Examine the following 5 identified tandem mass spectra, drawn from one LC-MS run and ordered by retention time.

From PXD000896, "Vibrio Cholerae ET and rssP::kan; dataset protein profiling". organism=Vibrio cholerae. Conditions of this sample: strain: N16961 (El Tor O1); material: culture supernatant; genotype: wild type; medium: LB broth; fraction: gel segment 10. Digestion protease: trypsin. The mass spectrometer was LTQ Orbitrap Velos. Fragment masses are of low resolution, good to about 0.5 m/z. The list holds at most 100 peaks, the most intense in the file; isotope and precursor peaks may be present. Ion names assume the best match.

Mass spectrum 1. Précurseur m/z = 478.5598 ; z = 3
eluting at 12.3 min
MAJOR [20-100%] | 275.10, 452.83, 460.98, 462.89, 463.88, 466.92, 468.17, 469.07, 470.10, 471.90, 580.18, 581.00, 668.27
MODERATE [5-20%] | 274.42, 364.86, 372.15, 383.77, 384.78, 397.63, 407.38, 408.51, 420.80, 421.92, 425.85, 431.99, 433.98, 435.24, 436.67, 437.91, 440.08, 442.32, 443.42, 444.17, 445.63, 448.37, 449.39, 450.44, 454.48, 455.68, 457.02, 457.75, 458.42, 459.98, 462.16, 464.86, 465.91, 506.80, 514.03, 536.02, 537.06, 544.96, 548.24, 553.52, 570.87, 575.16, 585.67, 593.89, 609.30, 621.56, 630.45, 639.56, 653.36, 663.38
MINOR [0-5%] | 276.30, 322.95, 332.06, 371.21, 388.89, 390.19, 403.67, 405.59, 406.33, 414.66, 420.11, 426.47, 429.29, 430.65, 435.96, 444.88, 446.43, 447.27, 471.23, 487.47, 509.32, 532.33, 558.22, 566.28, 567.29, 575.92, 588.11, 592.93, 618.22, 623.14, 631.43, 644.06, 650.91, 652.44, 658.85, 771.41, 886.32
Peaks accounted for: 275.10 = y2, 372.15 = y3-18, 390.19 = y3, 444.17 = b8(2+) or y4-17, 449.39 = y8(2+), 460.98 = y4, 548.24 = y5, 575.16 = y10(2+), 580.18 = b11(2+), 639.56 = y11(2+), 663.38 = y6, 668.27 = y12(2+), 771.41 = b7, 886.32 = b8
Rank 1: VGQHDAYDSADKK
ID confidence: 0.99
Intensity explained: 18%; Cleavages seen: 9 of 12; Measured neutral mass: 1432.658 Da

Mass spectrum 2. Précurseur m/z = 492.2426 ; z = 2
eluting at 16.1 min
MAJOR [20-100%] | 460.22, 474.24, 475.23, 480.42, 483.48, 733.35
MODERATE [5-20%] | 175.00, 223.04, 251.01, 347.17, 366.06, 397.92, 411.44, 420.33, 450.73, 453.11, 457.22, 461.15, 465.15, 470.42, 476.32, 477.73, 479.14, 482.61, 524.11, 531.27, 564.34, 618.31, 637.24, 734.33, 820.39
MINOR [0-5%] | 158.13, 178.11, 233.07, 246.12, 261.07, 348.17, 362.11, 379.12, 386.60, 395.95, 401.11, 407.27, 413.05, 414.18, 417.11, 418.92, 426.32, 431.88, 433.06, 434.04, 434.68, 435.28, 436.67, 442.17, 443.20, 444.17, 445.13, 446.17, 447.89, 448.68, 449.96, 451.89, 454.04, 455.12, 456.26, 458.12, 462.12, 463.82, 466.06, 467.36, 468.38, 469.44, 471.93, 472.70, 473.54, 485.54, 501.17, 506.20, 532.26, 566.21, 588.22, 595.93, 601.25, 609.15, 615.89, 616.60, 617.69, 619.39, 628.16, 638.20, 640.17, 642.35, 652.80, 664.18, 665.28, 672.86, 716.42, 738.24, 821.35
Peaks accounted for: 175.00 = y1, 223.04 = a2, 233.07 = b2-18, 246.12 = y2, 251.01 = b2, 347.17 = y3, 366.06 = b3, 443.20 = y4-17, 453.11 = b4, 454.04 = b4 isotope, 460.22 = y4, 461.15 = y4 isotope, 483.48 = parent-18(2+), 524.11 = b5, 531.27 = y5, 532.26 = y5 isotope, 601.25 = y6-17, 618.31 = y6, 619.39 = y6 isotope, 637.24 = b6, 638.20 = b6 isotope, 733.35 = y7, 734.33 = y7 isotope, 738.24 = b7, 820.39 = y8, 821.35 = y8 isotope
Rank 1: YSDSALTAR
ID confidence: 0.99
Intensity explained: 44%; Cleavages seen: 8 of 8; Measured neutral mass: 982.471 Da

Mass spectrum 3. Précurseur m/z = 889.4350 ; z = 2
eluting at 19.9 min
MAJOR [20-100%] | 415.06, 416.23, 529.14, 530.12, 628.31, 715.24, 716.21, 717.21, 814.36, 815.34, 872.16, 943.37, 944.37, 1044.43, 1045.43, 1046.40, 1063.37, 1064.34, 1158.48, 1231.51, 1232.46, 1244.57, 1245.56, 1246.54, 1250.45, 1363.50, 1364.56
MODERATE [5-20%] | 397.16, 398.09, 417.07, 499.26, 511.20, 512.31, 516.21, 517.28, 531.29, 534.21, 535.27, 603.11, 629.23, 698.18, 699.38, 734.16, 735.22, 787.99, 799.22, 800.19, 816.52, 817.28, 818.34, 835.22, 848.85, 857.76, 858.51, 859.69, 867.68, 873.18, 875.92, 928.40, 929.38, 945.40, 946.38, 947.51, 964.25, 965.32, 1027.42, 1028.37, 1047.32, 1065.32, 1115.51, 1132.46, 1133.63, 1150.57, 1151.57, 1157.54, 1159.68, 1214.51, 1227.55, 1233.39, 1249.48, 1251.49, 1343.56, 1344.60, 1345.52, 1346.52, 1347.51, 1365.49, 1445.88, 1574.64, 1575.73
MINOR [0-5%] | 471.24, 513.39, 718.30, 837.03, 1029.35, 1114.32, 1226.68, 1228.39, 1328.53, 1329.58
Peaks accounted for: 397.16 = y4-18, 398.09 = y4-17, 415.06 = y4, 511.20 = y5-18, 529.14 = y5, 530.12 = y5 isotope, 534.21 = b5, 603.11 = b6-18, 628.31 = y6, 715.24 = y7, 734.16 = b7, 735.22 = b7 isotope, 814.36 = y8, 817.28 = b8-18, 835.22 = b8, 943.37 = y9, 946.38 = b9-18, 964.25 = b9, 1027.42 = y10-17, 1044.43 = y10, 1045.43 = b10-18, 1046.40 = b10-18 isotope, 1063.37 = b10, 1132.46 = b11-18, 1150.57 = b11, 1157.54 = y11, 1227.55 = y12-17, 1228.39 = y12-17 isotope, 1231.51 = b12-18, 1244.57 = y12, 1249.48 = b12, 1343.56 = y13, 1345.52 = b13-18, 1363.50 = b13, 1574.64 = b15, 1575.73 = b15 isotope
Rank 1: GM(ox)ETVSLTEVSVNPNGK
ID confidence: 0.99
Intensity explained: 47%; Cleavages seen: 11 of 16; Measured neutral mass: 1776.855 Da

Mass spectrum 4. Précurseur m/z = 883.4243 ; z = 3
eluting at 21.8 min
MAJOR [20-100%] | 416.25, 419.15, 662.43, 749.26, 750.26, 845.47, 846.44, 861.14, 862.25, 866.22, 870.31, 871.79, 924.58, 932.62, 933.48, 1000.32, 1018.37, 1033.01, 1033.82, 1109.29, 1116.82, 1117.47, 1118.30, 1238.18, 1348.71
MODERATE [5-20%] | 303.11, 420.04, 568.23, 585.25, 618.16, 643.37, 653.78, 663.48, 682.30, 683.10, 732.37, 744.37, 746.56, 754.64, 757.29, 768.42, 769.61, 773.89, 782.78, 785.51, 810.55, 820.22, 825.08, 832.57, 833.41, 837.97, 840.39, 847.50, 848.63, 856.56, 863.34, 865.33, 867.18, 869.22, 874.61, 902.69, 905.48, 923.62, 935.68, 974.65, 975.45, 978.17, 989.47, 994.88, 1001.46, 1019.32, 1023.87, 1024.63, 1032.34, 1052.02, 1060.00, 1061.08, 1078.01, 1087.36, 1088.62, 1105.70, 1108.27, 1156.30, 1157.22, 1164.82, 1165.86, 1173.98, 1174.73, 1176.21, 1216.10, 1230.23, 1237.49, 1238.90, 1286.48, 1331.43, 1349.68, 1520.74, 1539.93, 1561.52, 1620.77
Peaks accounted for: 303.11 = y2, 416.25 = y3, 568.23 = b6-17, 585.25 = b6, 643.37 = y5, 682.30 = y12(2+), 744.37 = y6, 785.51 = b8, 837.97 = b17(2+), 845.47 = y7, 856.56 = b9, 902.69 = b18(2+), 932.62 = y17(2+), 974.65 = y8, 1088.62 = y9, 1117.47 = y21(2+) or b22(2+), 1237.49 = b24(2+)
Rank 1: NANDGISIAQTAEGAM(ox)NETTNILQR
ID confidence: 0.99
Intensity explained: 17%; Cleavages seen: 12 of 24; Measured neutral mass: 2647.251 Da

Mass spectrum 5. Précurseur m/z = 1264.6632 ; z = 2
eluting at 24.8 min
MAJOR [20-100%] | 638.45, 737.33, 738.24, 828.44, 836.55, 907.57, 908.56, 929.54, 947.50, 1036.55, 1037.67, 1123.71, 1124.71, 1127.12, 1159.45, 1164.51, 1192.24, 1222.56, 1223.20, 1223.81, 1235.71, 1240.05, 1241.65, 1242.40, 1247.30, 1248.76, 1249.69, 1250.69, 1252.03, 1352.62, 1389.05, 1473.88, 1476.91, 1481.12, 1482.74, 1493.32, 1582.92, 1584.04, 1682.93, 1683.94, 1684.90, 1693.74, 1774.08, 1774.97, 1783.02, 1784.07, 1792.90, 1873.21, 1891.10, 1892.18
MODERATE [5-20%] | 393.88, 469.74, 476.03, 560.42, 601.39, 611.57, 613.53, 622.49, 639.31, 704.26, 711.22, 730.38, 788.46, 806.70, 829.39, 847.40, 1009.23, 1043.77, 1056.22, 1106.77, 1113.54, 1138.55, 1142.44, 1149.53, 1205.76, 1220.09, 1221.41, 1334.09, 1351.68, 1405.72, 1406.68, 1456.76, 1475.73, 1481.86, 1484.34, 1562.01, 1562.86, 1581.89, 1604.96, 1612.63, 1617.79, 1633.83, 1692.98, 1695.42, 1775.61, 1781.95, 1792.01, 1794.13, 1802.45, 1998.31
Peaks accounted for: 638.45 = y5, 639.31 = y5 isotope, 737.33 = y6, 828.44 = b9-18, 829.39 = b9-18 isotope, 836.55 = y7, 907.57 = y8, 929.54 = b10-18, 947.50 = b10, 1036.55 = y9, 1037.67 = y9 isotope, 1123.71 = y10, 1124.71 = y10 isotope, 1205.76 = y11-17, 1221.41 = y23(2+), 1222.56 = y11, 1351.68 = y12, 1405.72 = b14, 1581.89 = y14, 1682.93 = y15, 1692.98 = b17, 1774.08 = b18-18, 1781.95 = y16, 1792.01 = b18, 1792.90 = b18 isotope, 1891.10 = b19, 1892.18 = b19 isotope
Rank 1: SFGVAATLVTTEEVSEAVVYNLTK
ID confidence: 0.99
Intensity explained: 30%; Cleavages seen: 12 of 23; Measured neutral mass: 2527.312 Da